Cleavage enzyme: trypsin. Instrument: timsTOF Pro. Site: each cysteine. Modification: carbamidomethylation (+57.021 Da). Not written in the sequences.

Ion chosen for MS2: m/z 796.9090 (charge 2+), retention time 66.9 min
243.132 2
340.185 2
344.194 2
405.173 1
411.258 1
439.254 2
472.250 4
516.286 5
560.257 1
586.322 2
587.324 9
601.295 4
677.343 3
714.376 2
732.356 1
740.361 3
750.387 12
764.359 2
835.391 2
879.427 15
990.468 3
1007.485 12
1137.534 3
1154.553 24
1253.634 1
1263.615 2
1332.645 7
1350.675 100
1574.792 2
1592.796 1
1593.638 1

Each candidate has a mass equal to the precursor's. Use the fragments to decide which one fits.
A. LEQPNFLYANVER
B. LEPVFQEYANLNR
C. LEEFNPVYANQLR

Which one? B, LEPVFQEYANLNR.

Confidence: confident, 99%
Fragment matches: 1350.675 is y11; 1154.553 is y9; 879.427 is y7; 750.387 is y6; 1007.485 is y8; 587.324 is y5; 516.286 is y4; 472.250 is internal-PVFQ; 601.295 is internal-PVFQE; 990.468 is y8-NH3; 1137.534 is y9-NH3; 740.361 is y12^2; 344.194 is internal-PVF; 439.254 is b4; 714.376 is b6; 586.322 is b5; 764.359 is internal-PVFQEY; 243.132 is b2; 340.185 is b3; 1592.796 is parent; 405.173 is internal-FQE; 411.258 is a4